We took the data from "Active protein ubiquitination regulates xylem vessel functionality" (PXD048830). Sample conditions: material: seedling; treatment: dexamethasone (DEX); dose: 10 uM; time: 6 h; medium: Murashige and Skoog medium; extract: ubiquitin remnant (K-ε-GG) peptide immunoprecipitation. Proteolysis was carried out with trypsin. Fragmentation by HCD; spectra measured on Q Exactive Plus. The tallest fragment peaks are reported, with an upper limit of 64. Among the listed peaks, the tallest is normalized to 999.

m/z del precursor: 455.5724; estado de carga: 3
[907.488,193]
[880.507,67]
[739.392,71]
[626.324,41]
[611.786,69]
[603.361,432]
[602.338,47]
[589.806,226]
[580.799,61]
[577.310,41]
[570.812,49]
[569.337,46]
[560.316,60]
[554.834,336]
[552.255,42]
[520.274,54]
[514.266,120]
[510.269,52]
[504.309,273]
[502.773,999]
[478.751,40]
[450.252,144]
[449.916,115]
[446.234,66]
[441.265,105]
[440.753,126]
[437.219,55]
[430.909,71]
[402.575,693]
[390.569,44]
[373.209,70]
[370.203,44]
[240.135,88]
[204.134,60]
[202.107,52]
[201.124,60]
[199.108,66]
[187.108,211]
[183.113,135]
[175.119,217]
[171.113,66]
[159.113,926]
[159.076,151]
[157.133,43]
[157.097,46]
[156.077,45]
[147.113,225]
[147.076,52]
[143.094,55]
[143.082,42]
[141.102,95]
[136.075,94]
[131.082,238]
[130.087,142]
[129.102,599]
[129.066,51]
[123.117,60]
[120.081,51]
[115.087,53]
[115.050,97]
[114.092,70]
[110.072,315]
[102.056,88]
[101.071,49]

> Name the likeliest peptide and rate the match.
1. SVSSPPAHK[GG]ANR, 99%

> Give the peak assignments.
110.072 immonium H, 159.113 a2, 175.119 y1, 187.108 b2, 370.203 y5²⁺, 502.773 y8²⁺, 580.799 y10-H2O²⁺, 589.806 y10²⁺, 602.338 y4, 739.392 y5, 907.488 y7